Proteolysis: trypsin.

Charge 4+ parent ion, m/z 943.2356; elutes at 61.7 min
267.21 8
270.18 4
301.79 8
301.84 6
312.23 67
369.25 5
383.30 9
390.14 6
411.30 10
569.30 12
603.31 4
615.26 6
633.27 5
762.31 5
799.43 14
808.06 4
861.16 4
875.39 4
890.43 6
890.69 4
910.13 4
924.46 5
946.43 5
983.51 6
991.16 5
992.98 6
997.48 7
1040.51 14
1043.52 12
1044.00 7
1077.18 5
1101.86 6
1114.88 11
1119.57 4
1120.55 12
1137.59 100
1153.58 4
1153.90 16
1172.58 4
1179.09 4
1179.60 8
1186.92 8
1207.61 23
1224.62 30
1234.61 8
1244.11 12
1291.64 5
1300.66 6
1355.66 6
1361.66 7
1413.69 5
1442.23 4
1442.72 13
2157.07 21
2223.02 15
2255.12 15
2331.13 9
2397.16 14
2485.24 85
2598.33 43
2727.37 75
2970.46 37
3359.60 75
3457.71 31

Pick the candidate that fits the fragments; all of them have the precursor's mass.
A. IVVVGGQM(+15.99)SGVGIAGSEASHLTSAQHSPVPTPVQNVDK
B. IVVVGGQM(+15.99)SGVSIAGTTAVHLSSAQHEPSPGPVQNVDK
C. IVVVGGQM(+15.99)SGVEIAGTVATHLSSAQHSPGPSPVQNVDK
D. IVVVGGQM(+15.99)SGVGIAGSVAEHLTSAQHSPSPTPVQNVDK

Answer C: IVVVGGQM(+15.99)SGVEIAGTVATHLSSAQHSPGPSPVQNVDK. The b and y ions that match come to 12 for A, 13 for B, 26 for C and 11 for D.

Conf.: confident, 99%
Peak assignments: 1137.59 [y11]; 2485.24 [y25]; 2727.37 [y27]; 3359.60 [y34]; 312.23 [b3]; 2598.33 [y26]; 2970.46 [y30]; 1224.62 [y12]; 1207.61 [y24²⁺]; 2157.07 [y21]; 2397.16 [y24-NH3]; 799.43 [y7]; 1442.72 [b30²⁺]; 1043.52 [y20²⁺]; 1120.55 [y34³⁺]; 569.30 [y11²⁺]; 411.30 [b4]; 383.30 [a4]; 1234.61 [y25-NH3²⁺]; 1361.66 [y13]; 390.14 [GGQM(+15.99) internal]; 992.98 [y19²⁺]; 983.51 [y9]; 1355.66 [y27-NH3²⁺]; 991.16 [b31³⁺]; 924.46 [y18²⁺]; 1442.23 [y29²⁺]; 1153.58 [y35³⁺]; 1179.09 [y23²⁺]; 1172.58 [b12]; 603.31 [y5]; 1119.57 [y11-H2O]